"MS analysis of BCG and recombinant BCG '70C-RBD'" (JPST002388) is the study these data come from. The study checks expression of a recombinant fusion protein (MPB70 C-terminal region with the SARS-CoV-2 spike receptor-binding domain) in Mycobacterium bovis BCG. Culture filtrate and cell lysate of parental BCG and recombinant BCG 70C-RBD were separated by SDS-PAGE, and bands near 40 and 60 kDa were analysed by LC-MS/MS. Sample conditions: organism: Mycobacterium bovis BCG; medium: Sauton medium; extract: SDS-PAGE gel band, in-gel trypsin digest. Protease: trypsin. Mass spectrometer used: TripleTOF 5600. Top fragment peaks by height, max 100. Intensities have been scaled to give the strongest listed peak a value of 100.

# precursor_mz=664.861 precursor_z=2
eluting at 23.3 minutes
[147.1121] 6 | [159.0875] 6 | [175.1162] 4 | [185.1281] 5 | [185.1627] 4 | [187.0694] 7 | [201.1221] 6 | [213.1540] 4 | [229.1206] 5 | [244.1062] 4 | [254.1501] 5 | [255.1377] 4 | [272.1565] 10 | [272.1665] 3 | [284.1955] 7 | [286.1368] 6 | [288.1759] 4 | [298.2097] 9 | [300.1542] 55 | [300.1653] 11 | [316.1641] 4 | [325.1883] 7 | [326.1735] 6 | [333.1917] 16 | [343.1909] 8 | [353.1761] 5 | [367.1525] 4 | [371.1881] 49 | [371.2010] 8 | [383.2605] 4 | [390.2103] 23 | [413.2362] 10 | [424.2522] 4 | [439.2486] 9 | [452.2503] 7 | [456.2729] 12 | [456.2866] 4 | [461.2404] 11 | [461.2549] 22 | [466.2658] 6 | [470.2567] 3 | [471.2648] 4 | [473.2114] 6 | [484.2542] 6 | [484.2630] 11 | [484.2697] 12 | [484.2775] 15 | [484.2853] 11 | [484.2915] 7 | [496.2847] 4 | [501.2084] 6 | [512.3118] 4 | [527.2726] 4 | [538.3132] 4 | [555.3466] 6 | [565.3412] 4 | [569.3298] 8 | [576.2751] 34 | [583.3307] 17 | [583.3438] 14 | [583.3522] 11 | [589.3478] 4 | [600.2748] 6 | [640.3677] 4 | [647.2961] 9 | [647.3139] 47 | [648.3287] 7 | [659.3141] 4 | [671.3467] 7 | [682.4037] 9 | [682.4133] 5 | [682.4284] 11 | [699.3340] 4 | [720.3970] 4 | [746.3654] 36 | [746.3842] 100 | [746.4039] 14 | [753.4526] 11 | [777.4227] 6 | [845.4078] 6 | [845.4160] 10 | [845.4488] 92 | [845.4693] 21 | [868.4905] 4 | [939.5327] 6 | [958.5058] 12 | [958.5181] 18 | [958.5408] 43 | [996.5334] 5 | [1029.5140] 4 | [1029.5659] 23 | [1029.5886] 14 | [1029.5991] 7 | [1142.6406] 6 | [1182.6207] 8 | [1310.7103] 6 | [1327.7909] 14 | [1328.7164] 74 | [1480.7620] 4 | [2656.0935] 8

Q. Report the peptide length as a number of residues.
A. The peptide is 13 residues long.

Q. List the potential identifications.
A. ADIALVVADAGWK (almost certain)

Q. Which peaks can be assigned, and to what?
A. 147.1121 -> y1 | 185.1281 -> int IA | 187.0694 -> b2 | 201.1221 -> int DI-CO | 229.1206 -> int DI | 244.1062 -> int GW | 272.1565 -> a3 | 284.1955 -> int ALV | 286.1368 -> int VAD | 298.2097 -> int IAL | 300.1542 -> b3 | 316.1641 -> y2-NH3 | 333.1917 -> y2 | 353.1761 -> b4-H2O | 371.1881 -> b4 | 383.2605 -> int ALVV | 390.2103 -> y3 | 413.2362 -> int DIAL | 456.2866 -> a5 | 461.2549 -> y4 | 466.2658 -> b5-H2O | 471.2648 -> y9-NH3++ | 484.2775 -> b5 | 555.3466 -> a6 | 565.3412 -> b6-H2O | 576.2751 -> y5 | 583.3438 -> b6 | 647.3139 -> y6 | 682.4133 -> b7 | 746.3842 -> y7 | 753.4526 -> b8 | 845.4488 -> y8 | 868.4905 -> b9 | 939.5327 -> b10 | 958.5408 -> y9 | 996.5334 -> b11 | 1029.5659 -> y10 | 1142.6406 -> y11 | 1182.6207 -> b12 | 1328.7164 -> parent

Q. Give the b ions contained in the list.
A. b2, b3, b4, b5, b6, b7, b8, b9, b10, b11 and b12.